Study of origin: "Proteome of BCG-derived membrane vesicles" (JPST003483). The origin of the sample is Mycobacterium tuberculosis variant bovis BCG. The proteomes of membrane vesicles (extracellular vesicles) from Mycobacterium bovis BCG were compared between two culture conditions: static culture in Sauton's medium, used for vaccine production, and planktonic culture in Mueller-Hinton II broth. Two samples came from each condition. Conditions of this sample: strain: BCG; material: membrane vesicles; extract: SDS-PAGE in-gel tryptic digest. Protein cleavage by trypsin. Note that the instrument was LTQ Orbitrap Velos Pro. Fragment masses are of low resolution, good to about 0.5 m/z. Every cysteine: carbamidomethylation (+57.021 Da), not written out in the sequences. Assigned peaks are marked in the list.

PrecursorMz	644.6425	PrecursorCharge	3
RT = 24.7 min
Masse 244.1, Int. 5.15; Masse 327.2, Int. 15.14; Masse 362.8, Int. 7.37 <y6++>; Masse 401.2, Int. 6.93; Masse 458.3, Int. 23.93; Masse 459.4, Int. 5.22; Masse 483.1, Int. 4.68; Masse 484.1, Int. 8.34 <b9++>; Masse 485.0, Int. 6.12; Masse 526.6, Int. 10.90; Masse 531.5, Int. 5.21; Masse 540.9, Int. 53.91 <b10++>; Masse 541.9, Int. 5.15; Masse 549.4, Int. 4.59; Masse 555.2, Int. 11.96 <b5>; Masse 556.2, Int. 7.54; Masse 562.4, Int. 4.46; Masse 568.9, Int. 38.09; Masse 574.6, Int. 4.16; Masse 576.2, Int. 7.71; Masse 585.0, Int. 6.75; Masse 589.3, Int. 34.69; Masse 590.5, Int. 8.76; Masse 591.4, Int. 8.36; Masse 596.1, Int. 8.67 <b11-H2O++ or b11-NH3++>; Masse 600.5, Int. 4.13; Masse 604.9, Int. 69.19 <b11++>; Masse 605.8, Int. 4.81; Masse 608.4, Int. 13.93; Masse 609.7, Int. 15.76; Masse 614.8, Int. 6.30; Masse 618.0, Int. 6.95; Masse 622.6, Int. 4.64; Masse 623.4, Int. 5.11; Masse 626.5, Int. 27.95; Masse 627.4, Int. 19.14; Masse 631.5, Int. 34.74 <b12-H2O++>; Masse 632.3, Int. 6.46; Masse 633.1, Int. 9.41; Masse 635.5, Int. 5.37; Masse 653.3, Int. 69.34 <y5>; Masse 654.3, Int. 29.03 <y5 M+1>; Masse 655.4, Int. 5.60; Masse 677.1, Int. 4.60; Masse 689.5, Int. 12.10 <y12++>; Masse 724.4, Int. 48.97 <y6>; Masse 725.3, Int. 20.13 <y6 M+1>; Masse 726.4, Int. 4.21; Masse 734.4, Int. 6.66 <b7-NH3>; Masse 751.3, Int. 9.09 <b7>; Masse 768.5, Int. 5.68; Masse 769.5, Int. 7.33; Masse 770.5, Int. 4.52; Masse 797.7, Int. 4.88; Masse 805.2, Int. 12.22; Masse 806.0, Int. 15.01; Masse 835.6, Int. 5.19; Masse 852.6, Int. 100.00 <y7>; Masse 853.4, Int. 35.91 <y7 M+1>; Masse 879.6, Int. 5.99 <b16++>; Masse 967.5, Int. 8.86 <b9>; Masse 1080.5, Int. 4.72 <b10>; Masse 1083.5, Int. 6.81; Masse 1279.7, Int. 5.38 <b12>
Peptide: AM(+15.99)HAQPVSELQAPAM(+15.99)YR
Chance of being right: 0.99
Not ruled out: -
Modified residues: oxidation on M2 and oxidation on M15; Chemical formula: C82H130N24O26S2; Calculated monoisotopic mass: 1930.9030 Da; Error: +1.4 ppm; Intensity explained: 57%; Backbone bonds with an ion: 7 of 16; Source protein: Protease HtpX homolog (htpX, P9WHS5); Position in protein: 60-76; Organism: Mycobacterium tuberculosis; Neutral mass: 1930.906 Da; Residues the ladder does not order: A1-Q5, P6-V7, S8-E9, P13-Y16